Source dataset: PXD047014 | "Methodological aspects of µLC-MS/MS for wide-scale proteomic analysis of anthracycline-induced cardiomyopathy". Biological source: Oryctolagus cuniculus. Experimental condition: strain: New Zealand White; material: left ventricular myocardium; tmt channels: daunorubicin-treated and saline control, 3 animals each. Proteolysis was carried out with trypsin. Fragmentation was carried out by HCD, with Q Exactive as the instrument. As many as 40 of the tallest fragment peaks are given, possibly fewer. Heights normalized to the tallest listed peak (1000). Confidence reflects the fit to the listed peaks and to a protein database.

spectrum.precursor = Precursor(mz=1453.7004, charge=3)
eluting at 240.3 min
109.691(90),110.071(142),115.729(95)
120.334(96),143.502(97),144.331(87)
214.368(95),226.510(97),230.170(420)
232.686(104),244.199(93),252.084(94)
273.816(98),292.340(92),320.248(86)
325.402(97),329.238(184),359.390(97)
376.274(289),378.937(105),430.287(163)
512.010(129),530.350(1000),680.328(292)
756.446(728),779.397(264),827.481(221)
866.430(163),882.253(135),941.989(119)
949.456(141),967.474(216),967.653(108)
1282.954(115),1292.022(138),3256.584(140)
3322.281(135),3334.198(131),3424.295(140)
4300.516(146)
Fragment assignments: 110.071 -> imm H, 230.170 -> cleaved tag, 329.238 -> b(1), 376.274 -> y(1), 430.287 -> b(2), 530.350 -> y(3), 680.328 -> b(4), 756.446 -> y(5), 779.397 -> b(5), 827.481 -> y(6), 866.430 -> b(6), 949.456 -> b(7)-H2O, 967.474 -> b(7)
Likeliest peptide: [+229.1629]-VTC[+45.9877]TVSTPDGAELDVDVVENHDGTFDIYYTAPEPGK[+229.1629] (prob. 90%)
Modifications: a TMT 6/10/11-plex tag on the N-terminus, methylthio (MMTS) blocking on C3 and a TMT 6/10/11-plex tag on K36
Chemical formula: C185[13C]8H294N42[15N]2O66S2
Monoisotopic mass: 4358.0652 Da
Precursor mass error: +3.2 ppm
Bond coverage: 10 of 35
Protein's organism: Oryctolagus cuniculus
Observed mass: 4358.079 Da
Residues whose order the peaks leave open: C3-T4, P8-T30, P32-E33, P34-G35